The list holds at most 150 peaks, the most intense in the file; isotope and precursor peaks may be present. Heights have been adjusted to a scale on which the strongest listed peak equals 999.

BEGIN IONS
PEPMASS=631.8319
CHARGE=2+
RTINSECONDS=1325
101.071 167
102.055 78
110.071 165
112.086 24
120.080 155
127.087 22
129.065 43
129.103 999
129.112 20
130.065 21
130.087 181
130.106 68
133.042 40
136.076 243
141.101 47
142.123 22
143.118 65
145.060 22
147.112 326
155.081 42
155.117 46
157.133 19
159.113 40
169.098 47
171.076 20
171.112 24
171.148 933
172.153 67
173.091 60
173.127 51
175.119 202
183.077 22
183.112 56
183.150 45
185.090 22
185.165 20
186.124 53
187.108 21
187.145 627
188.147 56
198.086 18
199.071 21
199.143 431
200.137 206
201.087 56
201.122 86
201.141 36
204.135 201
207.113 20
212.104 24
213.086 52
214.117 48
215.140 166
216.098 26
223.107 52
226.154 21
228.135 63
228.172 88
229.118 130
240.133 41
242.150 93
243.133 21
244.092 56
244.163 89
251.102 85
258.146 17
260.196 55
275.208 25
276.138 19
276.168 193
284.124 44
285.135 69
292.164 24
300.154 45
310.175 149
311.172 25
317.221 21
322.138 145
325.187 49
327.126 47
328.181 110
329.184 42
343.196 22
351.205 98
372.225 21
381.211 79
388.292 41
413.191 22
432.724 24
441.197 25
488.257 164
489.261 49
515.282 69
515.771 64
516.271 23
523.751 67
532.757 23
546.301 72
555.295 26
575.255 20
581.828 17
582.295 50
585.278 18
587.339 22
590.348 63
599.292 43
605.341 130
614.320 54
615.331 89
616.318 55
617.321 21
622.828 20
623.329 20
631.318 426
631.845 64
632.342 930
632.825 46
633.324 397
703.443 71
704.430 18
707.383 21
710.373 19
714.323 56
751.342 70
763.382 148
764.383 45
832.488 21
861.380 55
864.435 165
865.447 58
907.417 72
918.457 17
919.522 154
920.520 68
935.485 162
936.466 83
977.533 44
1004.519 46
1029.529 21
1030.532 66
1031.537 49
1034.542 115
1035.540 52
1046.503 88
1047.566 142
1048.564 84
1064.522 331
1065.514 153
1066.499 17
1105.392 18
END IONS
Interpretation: VVEATFQHFGK [99%]
Chemical formula: C59H87N15O16 | Monoisotopic mass: 1261.6455 Da | Intensity explained: 41% | Cleavages seen: 10 of 10 | Residues the ladder does not order: none
Peak labels:
- 147.112: y1
- 204.135: y2
- 351.205: y3
- 488.257: y4
- 616.318: y5
- 763.382: y6
- 864.435: y7
- 432.724: y7^2+
- 935.485: y8
- 1064.522: y9
- 532.757: y9^2+
- 582.295: y10^2+
- 199.143: b2
- 328.181: b3
- 129.103: y1-H2O
- 130.087: y1-NH3
- 186.124: y2-H2O
- 187.108: y2-NH3
- 599.292: y5-NH3
- 300.154: y5-NH3^2+
- 918.457: y8-NH3
- 1046.503: y9-H2O
- 523.751: y9-H2O^2+
- 310.175: b3-H2O
- 381.211: b4-H2O
- 171.148: a2
- 622.828: p-H2O^2+
- 413.191: internal FQH
- 101.071: imm. Q
- 102.055: imm. E
- 110.071: imm. H
- 120.080: imm. F
- 172.153: a2 13C
- 329.184: b3 13C
- 489.261: y4 13C
- 617.321: y5 13C
- 623.329: p-H2O^2+ 13C
- 764.383: y6 13C

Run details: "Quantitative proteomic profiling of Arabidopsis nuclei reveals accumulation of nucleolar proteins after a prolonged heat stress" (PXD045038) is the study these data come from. Species of origin: Arabidopsis thaliana. The digesting enzyme was trypsin. Which instrument? Q Exactive Plus.